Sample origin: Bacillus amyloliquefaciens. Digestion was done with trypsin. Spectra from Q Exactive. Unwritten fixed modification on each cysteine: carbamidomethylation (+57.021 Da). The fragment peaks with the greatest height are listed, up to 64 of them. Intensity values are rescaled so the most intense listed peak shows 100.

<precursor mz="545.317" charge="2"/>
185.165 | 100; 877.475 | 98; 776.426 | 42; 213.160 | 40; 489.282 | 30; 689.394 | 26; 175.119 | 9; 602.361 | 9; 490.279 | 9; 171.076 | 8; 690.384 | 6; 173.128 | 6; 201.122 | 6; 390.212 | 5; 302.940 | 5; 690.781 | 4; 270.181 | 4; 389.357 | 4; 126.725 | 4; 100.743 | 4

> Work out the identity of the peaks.
y1 +R	175.12
y3 +QS	390.21
y4 +V	489.28
y5 +I	602.36
y6 +S	689.39
y7 +S	776.43
y8 +T	877.48
b2 +LV	213.16
a2	185.17
internal VT-CO	173.13
internal VT	201.12

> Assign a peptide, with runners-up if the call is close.
#1 LVTSSIVQSR (0.99)

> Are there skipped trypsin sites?
The peptide contains none.